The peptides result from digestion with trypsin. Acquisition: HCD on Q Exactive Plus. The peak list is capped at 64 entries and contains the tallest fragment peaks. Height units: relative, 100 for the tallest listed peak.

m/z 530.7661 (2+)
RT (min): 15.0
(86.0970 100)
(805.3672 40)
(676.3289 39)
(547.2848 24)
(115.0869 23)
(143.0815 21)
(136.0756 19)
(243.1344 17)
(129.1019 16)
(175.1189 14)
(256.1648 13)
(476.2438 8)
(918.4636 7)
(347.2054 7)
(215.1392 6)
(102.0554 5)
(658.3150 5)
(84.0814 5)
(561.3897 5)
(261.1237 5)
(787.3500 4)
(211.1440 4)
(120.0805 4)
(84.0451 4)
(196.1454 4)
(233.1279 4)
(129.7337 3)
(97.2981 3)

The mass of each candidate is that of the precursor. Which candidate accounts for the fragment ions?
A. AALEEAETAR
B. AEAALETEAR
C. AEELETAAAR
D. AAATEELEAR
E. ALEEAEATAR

The answer is AALEEAETAR, option A.

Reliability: 0.99
Peaks accounted for:
| m/z | ion |
|---|---|
| 84.0451 | immonium E-H2O |
| 86.0970 | immonium L/I |
| 102.0554 | immonium E |
| 115.0869 | a2 |
| 143.0815 | b2 |
| 175.1189 | y1 |
| 215.1392 | int(LE-CO) |
| 243.1344 | int(LE) |
| 256.1648 | b3 |
| 347.2054 | y3 |
| 476.2438 | y4 |
| 547.2848 | y5 |
| 658.3150 | y6-H2O |
| 676.3289 | y6 |
| 787.3500 | y7-H2O |
| 805.3672 | y7 |
| 918.4636 | y8 |